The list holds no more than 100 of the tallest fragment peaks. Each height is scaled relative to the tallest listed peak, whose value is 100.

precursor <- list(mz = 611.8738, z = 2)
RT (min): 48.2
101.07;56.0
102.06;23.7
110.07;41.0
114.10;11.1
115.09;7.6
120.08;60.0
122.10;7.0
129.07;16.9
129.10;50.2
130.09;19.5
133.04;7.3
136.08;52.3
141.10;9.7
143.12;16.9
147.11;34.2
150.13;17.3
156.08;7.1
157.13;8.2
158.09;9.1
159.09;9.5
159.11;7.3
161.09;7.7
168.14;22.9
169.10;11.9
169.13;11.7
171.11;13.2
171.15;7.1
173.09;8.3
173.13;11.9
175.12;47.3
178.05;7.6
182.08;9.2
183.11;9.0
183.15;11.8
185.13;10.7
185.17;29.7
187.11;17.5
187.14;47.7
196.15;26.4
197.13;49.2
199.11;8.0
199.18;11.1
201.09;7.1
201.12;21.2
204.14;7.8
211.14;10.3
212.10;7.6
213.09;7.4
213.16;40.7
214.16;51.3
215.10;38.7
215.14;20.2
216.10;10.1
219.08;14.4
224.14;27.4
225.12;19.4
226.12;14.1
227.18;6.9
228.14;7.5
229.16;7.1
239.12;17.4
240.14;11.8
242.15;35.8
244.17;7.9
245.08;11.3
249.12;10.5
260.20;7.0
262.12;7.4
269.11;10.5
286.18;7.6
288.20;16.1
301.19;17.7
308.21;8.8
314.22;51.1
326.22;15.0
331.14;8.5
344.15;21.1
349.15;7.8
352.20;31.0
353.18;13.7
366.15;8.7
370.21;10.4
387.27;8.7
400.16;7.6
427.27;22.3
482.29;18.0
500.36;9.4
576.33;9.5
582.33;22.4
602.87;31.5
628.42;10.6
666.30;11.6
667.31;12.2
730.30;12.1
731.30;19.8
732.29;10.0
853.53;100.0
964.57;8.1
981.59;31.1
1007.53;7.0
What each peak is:
175.12,y1
288.20,y2
387.27,y3
500.36,y4
853.53,y7
427.27,y7^2
981.59,y8
242.15,b2
370.21,b3
158.09,y1-NH3
964.57,y8-NH3
224.14,b2-H2O
225.12,b2-NH3
352.20,b3-H2O
353.18,b3-NH3
101.07,a1
214.16,a2
602.87,parent-H2O^2
Best candidate: QIQPQQLVLR
Confidence: 99%
Next best: none in contention
PTMs: none
Intensity explained: 28%
Protein match: Integrin beta-1 (ITGB1, P05556)
Protein's organism: Homo sapiens
Measured neutral mass: 1221.733 Da
Peptide ends: one end was not made by the enzyme
Stretches of unproven order: Q1-I2, P4-Q6

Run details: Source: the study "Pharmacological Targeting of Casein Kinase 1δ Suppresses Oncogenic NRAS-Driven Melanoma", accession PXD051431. Taxon: Homo sapiens. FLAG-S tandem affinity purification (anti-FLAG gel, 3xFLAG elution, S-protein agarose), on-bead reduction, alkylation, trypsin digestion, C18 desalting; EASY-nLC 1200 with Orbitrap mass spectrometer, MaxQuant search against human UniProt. Conditions of this sample: strain: SK-MEL-103; material: cells; treatment: bait: FLAG-S-NRAS Q61R; extract: tandem affinity purification (anti-FLAG then S-protein). Enzyme: trypsin. These are HCD spectra acquired on Q Exactive.